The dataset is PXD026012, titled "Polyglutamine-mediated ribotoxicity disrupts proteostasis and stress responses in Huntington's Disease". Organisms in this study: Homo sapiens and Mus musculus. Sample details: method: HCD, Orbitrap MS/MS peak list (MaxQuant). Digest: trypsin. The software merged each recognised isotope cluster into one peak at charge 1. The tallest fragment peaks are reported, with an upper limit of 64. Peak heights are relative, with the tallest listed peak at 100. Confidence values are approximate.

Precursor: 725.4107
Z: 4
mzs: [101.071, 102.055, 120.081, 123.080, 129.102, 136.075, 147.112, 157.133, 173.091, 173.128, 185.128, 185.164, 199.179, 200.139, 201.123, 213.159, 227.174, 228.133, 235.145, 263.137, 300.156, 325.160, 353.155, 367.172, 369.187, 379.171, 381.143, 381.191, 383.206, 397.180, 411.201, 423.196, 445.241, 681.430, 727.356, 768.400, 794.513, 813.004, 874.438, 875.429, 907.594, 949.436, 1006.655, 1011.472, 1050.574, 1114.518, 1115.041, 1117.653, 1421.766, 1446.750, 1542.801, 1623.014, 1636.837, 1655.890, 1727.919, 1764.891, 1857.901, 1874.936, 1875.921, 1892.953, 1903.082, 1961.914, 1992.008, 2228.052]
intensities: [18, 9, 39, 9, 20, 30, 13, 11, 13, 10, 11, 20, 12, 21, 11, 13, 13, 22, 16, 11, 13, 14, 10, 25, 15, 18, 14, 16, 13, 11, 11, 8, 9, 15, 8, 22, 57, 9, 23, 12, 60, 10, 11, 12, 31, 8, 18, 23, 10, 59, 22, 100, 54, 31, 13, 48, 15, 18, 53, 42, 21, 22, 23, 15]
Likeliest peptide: LGPKVSVLIVQQTDTSDPEKVVSAFLK, highly likely
Formula: C131H220N32O41
Mass error: +0.8 ppm
Matched intensity: 40%
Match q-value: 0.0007
Order not shown by the fragments: L1-V7, D14-D17, P18-L26
What each peak is: Imm-Q 101.071, Imm-E 102.055, Imm-F 120.081, y1-H2O 129.102, y1 147.112, b7 681.430, y14++ 768.400, b8 794.513, y16-NH3++ 874.438, b9 907.594, b10 1006.655, y10 1117.653, y15 1636.837, y16 1764.891, y17-H2O 1874.936, y17-NH3 1875.921, y17 1892.953, y18 1992.008